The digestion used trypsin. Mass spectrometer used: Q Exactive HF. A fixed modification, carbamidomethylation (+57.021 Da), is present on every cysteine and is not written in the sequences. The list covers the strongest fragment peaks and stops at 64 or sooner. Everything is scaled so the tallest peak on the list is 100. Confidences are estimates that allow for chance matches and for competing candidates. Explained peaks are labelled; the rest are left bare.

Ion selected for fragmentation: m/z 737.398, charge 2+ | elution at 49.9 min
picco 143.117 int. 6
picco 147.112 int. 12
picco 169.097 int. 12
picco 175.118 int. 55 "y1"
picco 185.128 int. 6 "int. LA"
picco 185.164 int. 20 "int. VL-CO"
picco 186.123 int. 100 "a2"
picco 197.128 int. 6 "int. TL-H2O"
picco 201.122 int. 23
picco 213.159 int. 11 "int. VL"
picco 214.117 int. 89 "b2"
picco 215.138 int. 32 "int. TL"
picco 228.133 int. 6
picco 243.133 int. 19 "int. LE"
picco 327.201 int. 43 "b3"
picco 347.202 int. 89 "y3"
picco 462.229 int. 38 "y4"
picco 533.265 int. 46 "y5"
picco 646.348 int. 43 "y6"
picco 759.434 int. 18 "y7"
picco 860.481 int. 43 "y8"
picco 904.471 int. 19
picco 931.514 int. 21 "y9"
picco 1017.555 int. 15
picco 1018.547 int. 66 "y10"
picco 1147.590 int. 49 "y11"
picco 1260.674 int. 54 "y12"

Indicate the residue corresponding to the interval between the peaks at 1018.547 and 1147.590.
Observed 129.043, residue mass 129.043, matched to glutamate (E).

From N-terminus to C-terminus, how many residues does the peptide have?
A total of 14 residues.

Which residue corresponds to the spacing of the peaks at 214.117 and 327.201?
Subtraction gives 113.084, which matches the residue mass of leucine or isoleucine (L/I) (113.084).

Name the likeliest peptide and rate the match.
NVLESATLLAN[Deamidated]TAR
ID confidence: 99%

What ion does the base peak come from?
m/z 186.123 = a2; the first 2 residues (NV), charge 1+, minus CO.

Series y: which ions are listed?
y1, y3, y4, y5, y6, y7, y8, y9, y10, y11 and y12.

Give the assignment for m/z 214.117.
The identity of the m/z 214.117 peak is b2: the first 2 residues (NV), charge 1+.